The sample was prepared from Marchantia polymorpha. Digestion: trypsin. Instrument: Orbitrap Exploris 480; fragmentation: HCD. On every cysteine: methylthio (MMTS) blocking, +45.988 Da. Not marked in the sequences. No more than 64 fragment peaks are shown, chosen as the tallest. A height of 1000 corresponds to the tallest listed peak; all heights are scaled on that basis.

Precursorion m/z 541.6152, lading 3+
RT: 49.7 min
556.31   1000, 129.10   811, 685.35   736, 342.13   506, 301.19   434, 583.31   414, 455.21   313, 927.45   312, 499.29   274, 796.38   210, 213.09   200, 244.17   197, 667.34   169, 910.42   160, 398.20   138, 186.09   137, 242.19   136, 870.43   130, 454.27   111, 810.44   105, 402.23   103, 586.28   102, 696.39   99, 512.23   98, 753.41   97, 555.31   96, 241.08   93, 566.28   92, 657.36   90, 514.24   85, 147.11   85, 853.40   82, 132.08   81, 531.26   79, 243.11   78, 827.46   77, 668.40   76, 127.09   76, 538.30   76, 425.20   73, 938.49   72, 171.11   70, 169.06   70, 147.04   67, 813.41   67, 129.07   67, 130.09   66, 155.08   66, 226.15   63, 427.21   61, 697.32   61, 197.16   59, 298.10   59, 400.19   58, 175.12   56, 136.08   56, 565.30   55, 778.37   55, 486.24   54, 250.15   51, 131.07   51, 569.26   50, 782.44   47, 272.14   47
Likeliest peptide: KLPDELGGQEGPTGPK
Estimated probability: 99%
Formula: C70H115N19O25; Calculated mass: 1621.8312 Da; Precursor mass error: -4.5 ppm; Intensity explained: 84%; Bonds covered: 13 of 15; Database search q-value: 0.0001; Neutral mass: 1621.824 Da; Stretches of unproven order: K1-L2, P3-D4
Fragment assignments:
147.11  y1
244.17  y2
301.19  y3
402.23  y4
499.29  y5
250.15  y5++
556.31  y6
685.35  y7
813.41  y8
870.43  y9
927.45  y10
242.19  b2
454.27  b4
583.31  b5
696.39  b6
753.41  b7
810.44  b8
938.49  b9
129.10  y1-H2O
130.09  y1-NH3
226.15  y2-H2O
538.30  y6-H2O
667.34  y7-H2O
796.38  y8-NH3
398.20  y8-H2O++
853.40  y9-NH3
910.42  y10-NH3
565.30  b5-H2O
566.28  b5-NH3
555.31  a5
782.44  a8
127.09  int GP-CO
155.08  int GP
171.11  int LG
186.09  int GQ
213.09  int PD
243.11  int GGQ
342.13  int PDE
455.21  int LPDE
512.23  int PDELG
569.26  int PDELGG